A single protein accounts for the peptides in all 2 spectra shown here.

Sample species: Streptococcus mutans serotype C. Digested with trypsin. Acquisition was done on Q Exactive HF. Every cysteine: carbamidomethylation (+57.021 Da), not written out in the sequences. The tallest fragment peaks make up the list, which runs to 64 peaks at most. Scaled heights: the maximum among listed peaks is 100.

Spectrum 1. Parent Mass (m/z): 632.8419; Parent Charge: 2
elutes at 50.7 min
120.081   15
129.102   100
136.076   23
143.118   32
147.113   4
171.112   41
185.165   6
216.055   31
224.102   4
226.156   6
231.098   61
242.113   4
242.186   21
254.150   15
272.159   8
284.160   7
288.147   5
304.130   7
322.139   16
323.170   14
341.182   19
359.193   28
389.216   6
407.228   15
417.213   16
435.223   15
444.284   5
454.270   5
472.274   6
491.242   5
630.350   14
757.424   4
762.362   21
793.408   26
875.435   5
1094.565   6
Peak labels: 136.076 (Y immonium); 143.118 (a(2)+); 171.112 (b(2)+); 226.156 (internal-KP); 231.098 (y(2)+); 242.186 (internal-IK); 254.150 (b(3)-H2O+); 272.159 (b(3)+); 304.130 (internal-YGT-H2O); 322.139 (internal-YGT); 341.182 (b(4)-H2O+); 359.193 (b(4)+); 435.223 (internal-IYGT); 444.284 (a(5)+); 454.270 (b(5)-H2O+); 472.274 (b(5)+); 630.350 (y(6)+); 793.408 (b(8)+); 1094.565 (y(10)+)
Best hit: VATSIYGTIKPD
Chance of being right: 99%
Also possible: none

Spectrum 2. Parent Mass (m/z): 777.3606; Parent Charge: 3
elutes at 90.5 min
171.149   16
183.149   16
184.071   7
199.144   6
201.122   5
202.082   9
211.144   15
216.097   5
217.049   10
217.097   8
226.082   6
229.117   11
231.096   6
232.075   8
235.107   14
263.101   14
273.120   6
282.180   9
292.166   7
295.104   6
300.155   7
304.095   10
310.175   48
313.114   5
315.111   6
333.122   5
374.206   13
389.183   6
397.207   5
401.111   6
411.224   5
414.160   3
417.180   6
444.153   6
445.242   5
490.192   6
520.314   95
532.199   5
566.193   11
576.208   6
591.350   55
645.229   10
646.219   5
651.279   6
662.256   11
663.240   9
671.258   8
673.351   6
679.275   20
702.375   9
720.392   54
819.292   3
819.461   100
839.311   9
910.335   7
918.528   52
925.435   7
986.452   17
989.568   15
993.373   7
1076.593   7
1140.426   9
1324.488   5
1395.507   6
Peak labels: 171.149 (internal-VV-CO); 183.149 (internal-PI-CO); 184.071 (internal-NS-H2O); 199.144 (internal-VV); 201.122 (internal-VE-CO); 202.082 (internal-NS); 211.144 (internal-PI); 229.117 (internal-VE); 231.096 (internal-TE); 232.075 (internal-CA); 235.107 (a(2)+); 263.101 (b(2)+); 273.120 (internal-NSA); 282.180 (internal-API); 292.166 (y(2)-H2O+); 300.155 (internal-VEA); 304.095 (internal-N[Deamidated]GM); 310.175 (y(2)+); 315.111 (internal-CAT-H2O); 333.122 (internal-CAT); 374.206 (internal-PIY); 397.207 (internal-VEAP); 411.224 (internal-EAPI); 417.180 (internal-N[Deamidated]GMI); 445.242 (internal-APIY); 520.314 (y(4)+); 566.193 (b(5)+); 591.350 (y(5)+); 651.279 (a(6)+); 662.256 (b(6)-NH3+); 679.275 (b(6)+); 702.375 (y(6)-H2O+); 720.392 (y(6)+); 819.461 (y(7)+); 839.311 (b(7)+); 910.335 (b(8)+); 918.528 (y(8)+); 989.568 (y(9)+); 993.373 (b(9)-H2O+); 1076.593 (y(10)+); 1140.426 (b(10)+); 1324.488 (b(12)-NH3+); 1395.507 (b(13)-NH3+)
Best hit: FDN[Deamidated]GMICATENSAVVEAPIYK
Chance of being right: 95%
Also possible: none

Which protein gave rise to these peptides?
Aldehyde-alcohol dehydrogenase (adhE, A0AAX1K2M4).

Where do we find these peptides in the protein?
FDNGMICATENSAVVEAPIYK (251-271), VATSIYGTIKPD (519-530).

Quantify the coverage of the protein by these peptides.
4% of the sequence (33 out of 889 residues).